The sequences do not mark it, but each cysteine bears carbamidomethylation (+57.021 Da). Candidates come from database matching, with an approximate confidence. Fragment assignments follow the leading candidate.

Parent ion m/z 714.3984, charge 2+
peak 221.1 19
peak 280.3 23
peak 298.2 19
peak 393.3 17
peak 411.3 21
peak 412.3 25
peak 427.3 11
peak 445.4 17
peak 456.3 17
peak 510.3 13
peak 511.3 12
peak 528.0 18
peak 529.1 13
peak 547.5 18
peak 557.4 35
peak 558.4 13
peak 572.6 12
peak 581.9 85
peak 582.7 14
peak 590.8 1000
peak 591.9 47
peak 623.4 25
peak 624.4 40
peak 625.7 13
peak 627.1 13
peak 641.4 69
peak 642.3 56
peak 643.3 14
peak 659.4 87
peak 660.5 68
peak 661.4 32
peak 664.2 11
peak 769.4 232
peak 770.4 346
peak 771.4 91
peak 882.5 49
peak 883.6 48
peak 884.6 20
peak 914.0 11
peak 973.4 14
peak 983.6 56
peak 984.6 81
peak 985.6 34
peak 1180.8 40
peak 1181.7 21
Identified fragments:
456.3  y4+
557.4  y5+
769.4  y7+
882.5  y8+
983.6  y9+
590.8  y11++
659.4  b6+
641.4  b6-H2O+
558.4  y5+ isotope
Proposed peptide: TFPVTLPDTPLAR [99%]
PTMs: none | Theoretical neutral mass: 1426.7820 Da | Precursor error: +0.2 ppm | Matched intensity: 53% | Backbone bonds with an ion: 6 of 12 | Order not fixed by the main ion series: T1-F2, P3-V4, P7-D8, P10-R13

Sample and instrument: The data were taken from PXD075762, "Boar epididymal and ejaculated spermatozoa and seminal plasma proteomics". The analysed material came from Sus scrofa domesticus. The sample: strain: Pietrain; material: ejaculated spermatozoa; health: mature fertile; fraction: gel band 3; extract: SDS extraction, SDS-PAGE in-gel tryptic digest. Peptides were generated by digestion with trypsin. MS instrument: LTQ Orbitrap Velos | fragmentation: CID. Fragment m/z values are accurate only to about 0.5.